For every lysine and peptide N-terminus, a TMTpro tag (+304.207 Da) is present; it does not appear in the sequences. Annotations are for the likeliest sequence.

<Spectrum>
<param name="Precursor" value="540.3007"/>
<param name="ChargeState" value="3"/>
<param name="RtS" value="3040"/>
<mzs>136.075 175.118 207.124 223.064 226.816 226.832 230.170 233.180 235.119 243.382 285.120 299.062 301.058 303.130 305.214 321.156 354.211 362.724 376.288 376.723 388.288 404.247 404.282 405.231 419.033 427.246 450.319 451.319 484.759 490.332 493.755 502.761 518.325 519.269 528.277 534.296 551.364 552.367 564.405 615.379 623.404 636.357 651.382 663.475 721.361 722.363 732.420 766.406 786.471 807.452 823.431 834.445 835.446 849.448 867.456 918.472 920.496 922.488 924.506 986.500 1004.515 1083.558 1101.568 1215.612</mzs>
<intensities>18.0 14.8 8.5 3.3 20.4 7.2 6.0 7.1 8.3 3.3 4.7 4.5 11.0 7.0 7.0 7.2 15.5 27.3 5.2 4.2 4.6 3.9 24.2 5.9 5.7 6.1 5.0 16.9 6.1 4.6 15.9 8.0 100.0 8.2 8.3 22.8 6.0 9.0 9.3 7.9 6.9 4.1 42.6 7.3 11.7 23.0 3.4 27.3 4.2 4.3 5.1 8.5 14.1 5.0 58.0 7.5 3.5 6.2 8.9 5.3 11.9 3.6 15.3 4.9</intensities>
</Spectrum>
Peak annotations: 175.118 (y_1), 651.382 (y_5), 766.406 (y_6), 867.456 (y_7), 1004.515 (y_8), 502.761 (y_8++), 1101.568 (y_9), 1215.612 (y_10), 404.282 (b_1), 518.325 (b_2), 615.379 (b_3), 376.723 (b_4++), 427.246 (b_5++), 484.759 (b_6++), 528.277 (b_7++), 321.156 (y_2-NH3), 849.448 (y_7-H2O), 986.500 (y_8-H2O), 493.755 (y_8-H2O++), 1083.558 (y_9-H2O), 519.269 (b_7-H2O++), 376.288 (a_1), 490.332 (a_2), 534.296 (precursor-H2O+++), 207.124 (int(PH-CO)), 235.119 (int(PH)), 136.075 (imm(Y)), 305.214 (cleaved tag)
Rank 1: VNPHTN(deam)SLIYR
Confidence: firm, 99%
Mods: deamidation on N6
Calculated mass: 1617.8799 Da
From protein: Citrate synthase (cit, Q6MK98)
Location: 35-45
Species: Bdellovibrio bacteriovorus
Order not shown by the fragments: L8-Y10

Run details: The proteins had been digested by trypsin. Mass spectrometer: Orbitrap Fusion Lumos.